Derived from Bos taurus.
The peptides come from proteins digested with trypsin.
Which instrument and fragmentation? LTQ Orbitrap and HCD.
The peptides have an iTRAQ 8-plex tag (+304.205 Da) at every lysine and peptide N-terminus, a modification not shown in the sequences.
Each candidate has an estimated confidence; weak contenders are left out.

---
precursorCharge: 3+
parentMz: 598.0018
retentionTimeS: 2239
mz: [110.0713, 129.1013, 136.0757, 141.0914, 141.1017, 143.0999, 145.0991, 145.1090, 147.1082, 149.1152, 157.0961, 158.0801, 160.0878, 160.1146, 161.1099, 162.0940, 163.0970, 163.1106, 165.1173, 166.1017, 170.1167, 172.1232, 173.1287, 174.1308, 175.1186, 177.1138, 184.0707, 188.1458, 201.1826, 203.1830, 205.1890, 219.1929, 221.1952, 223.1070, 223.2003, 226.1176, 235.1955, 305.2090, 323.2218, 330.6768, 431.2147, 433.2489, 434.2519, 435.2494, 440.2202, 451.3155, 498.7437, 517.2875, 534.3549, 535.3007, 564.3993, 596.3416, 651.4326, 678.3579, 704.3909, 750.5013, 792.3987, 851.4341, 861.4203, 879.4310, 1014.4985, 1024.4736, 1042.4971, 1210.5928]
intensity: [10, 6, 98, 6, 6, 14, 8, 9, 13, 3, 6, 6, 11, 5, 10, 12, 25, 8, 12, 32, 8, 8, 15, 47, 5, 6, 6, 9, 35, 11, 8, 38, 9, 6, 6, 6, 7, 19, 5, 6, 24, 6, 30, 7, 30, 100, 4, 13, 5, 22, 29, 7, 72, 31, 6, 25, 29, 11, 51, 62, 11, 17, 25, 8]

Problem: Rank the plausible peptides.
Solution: ETE(me)NSYVSLK [good, 90%]

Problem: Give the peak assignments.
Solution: 451.3155 y1 | 136.0757 immonium Y | 651.4326 y3 | 879.4310 b5 | 861.4203 b5-18 | 678.3579 b3 | 434.2519 b1 | 792.3987 b4 | 564.3993 y2 | 1042.4971 b6 | 750.5013 y4 | 535.3007 b2 | 305.2090 cleaved tag | 517.2875 b2-18 | 1014.4985 a6 | 851.4341 a5 | 1210.5928 b8-18

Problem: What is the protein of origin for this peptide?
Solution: Pentraxin family member (CRP, C4T8B4), residues 33 to 42.

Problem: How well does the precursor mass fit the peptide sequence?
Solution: The calculated m/z is 598.0031, so the error is -2.2 ppm.

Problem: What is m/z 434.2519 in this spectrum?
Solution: The identity of the m/z 434.2519 peak is b1: the first residue (E), charge 1+.

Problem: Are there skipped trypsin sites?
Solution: No, none.